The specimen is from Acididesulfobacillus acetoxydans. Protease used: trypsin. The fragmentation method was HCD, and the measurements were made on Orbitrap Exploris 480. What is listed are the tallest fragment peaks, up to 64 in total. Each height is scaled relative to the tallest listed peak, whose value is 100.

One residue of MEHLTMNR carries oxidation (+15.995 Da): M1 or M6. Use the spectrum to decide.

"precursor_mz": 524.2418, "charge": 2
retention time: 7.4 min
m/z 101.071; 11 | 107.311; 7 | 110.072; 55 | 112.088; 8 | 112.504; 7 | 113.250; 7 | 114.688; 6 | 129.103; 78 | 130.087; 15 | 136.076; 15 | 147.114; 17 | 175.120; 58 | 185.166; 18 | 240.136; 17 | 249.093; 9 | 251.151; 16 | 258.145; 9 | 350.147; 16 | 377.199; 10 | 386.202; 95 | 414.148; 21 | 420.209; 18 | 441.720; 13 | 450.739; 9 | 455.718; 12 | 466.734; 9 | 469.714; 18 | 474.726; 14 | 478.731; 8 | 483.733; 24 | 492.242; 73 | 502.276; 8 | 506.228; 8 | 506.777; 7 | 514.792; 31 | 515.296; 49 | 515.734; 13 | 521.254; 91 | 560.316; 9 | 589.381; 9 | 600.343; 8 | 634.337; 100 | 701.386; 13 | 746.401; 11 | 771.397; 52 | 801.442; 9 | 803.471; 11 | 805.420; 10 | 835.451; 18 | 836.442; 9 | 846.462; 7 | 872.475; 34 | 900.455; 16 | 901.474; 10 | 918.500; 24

M1 fits y6++ at 386.202, y4+ at 521.254 and y5+ at 634.337; the alternative, M6, fails to. Site assignment: M1 (M[Oxidation]EHLTMNR).

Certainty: high
Peak labels: imm(H) at 110.072, imm(R-NH3) at 112.088, y1+ at 175.120, a2+ at 249.093, internal HL at 251.151, b3-CH4SO+ at 350.147, y6-H2O++ at 377.199, y6++ at 386.202, b3+ at 414.148, y3+ at 420.209, y7-H2O++ at 441.720, precursor-CH4SO++ at 492.242, precursor-NH3++ at 515.734, y4+ at 521.254, y5+ at 634.337, y6+ at 771.397